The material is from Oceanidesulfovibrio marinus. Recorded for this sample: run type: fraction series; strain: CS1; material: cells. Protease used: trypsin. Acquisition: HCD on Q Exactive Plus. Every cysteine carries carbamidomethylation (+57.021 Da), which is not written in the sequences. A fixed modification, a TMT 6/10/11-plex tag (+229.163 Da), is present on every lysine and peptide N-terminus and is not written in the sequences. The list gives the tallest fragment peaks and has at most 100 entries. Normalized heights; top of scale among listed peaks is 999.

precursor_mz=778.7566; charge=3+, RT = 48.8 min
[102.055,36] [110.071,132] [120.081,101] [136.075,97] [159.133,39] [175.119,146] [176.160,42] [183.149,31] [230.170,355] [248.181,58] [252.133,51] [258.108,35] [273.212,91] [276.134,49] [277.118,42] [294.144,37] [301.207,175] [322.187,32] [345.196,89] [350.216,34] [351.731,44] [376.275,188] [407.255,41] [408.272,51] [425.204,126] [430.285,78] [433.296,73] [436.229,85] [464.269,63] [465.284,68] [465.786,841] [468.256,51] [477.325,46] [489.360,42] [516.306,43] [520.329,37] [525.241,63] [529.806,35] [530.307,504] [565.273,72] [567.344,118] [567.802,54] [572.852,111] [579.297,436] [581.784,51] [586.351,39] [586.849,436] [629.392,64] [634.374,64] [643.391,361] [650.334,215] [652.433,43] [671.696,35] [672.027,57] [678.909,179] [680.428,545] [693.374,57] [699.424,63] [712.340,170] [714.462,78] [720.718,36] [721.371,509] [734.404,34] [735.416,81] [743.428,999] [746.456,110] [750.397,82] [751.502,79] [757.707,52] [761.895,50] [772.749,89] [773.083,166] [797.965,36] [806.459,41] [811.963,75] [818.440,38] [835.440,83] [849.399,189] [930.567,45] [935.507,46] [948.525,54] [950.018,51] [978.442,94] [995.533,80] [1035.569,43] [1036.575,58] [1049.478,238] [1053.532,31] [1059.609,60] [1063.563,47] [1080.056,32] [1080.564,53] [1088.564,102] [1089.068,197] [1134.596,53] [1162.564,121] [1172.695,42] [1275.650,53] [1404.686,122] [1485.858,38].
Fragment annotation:
* 102.055 = imm(E)
* 110.071 = imm(H)
* 120.081 = imm(F)
* 175.119 = y1
* 230.170 = cleaved tag
* 277.118 = int FE
* 322.187 = y2
* 345.196 = b1
* 351.731 = b2^2
* 408.272 = b3^2
* 425.204 = y6^2
* 436.229 = y3
* 465.786 = b4^2
* 525.241 = y8^2
* 530.307 = b5^2
* 565.273 = y4
* 581.784 = y9^2
* 586.849 = b6^2
* 643.391 = b7^2
* 678.909 = b8^2
* 712.340 = y5
* 743.428 = b9^2
* 772.749 = precursor-H2O^3
* 773.083 = precursor-NH3^3
* 811.963 = b10^2
* 849.399 = y6
* 930.567 = b4
* 950.018 = b12^2
* 978.442 = y7
* 995.533 = y14^2
* 1049.478 = y8
* 1059.609 = b5
* 1080.564 = b14^2
* 1162.564 = y9
* 1172.695 = b6
* 1275.650 = y10
* 1404.686 = y11
* 1485.858 = b9
Peptide call: DKLDEIIAEHFENFR, probability 99%
Modifications: only the fixed ones | Formula: C100[13C]8H166N24[15N]2O31 | Theoretical neutral mass: 2333.2421 Da | Bonds covered: 14 of 14 | Protein: Protein translocase subunit SecD (secD, A0A6P1ZJF9) | Protein's organism: Oceanidesulfovibrio marinus | Measured neutral mass: 2333.248 Da